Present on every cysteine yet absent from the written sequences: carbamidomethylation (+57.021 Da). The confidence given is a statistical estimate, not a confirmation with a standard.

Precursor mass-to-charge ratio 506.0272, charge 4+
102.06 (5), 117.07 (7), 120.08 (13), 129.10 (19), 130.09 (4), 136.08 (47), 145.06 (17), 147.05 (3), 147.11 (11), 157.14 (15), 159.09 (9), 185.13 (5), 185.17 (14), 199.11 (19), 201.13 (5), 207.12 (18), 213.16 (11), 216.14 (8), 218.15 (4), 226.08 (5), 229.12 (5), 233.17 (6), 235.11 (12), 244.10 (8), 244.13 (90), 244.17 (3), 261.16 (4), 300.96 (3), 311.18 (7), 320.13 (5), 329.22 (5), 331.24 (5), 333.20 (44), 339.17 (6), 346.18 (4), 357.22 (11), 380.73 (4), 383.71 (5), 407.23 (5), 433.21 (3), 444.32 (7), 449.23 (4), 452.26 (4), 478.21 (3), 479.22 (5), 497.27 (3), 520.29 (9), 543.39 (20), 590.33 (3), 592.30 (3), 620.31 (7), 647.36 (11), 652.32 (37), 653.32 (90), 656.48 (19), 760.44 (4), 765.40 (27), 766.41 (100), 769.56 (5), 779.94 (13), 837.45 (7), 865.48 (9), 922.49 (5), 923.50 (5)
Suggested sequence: YAIDPTKLETELGW(+31.99)KPK
Probability: 0.70
Measured neutral mass: 2020.080 Da
Marked peaks:
* 147.11 = y1
* 244.17 = y2
* 590.33 = y4
* 647.36 = y5
* 760.44 = y6
* 380.73 = y6++
* 779.94 = y13++
* 520.29 = y13+++
* 837.45 = y14++
* 235.11 = b2
* 129.10 = y1-H2O
* 130.09 = y1-NH3
* 207.12 = a2
* 102.06 = E immonium
* 136.08 = Y immonium
* 159.09 = W immonium

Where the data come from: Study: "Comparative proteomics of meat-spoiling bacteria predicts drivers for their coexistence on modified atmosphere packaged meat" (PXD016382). Sample conditions: material: bacterial cells; medium: meat simulation medium; time: exponential growth phase. Digestion: trypsin. These are HCD spectra acquired on Q Exactive HF-X.